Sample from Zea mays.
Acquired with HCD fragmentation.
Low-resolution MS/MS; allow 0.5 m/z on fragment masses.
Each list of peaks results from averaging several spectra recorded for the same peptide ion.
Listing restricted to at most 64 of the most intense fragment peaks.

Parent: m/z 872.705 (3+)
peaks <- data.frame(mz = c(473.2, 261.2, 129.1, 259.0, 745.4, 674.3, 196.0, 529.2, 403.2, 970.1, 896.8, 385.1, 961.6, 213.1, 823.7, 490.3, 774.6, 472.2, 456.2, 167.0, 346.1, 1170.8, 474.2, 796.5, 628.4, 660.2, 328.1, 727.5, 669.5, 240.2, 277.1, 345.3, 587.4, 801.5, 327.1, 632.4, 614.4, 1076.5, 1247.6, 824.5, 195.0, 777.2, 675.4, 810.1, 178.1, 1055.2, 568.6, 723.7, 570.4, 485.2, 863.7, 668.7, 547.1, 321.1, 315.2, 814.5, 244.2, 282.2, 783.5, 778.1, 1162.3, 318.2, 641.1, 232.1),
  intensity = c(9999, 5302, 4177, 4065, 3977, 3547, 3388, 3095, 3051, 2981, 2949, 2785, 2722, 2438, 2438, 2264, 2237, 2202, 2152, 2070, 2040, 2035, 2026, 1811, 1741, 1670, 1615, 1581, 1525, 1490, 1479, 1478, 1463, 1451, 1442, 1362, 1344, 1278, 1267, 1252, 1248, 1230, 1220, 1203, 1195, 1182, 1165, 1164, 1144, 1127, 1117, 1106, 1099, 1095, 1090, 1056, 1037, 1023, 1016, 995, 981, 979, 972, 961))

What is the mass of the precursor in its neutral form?
With 1.00728 as the proton mass, (m/z − 1.00728) × 3 = 2615.093 Da.

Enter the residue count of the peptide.
25 amino acid residues.

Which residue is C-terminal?
The residue is lysine (K).

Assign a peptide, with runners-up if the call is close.
EM[+15.9949]SGSGIFAEKSENGDSEASNPDNK
Probability: 0.99

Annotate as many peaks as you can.
* 261.2 = y(2)
* 473.2 = y(4)
* 587.4 = y(5)
* 674.3 = y(6)
* 745.4 = y(7)
* 1076.5 = y(10)
* 1247.6 = y(12)
* 796.5 = y(15)^2
* 970.1 = y(18)^2
* 1055.2 = y(20)^2
* 1170.8 = y(23)^2
* 277.1 = b(2)
* 129.1 = y(1)-18
* 259.0 = b(2)-18
* 346.1 = b(3)-18
* 403.2 = b(4)-18
* 490.3 = b(5)-18
* 660.2 = b(7)-18
* 474.2 = y(4) isotope
* 675.4 = y(6) isotope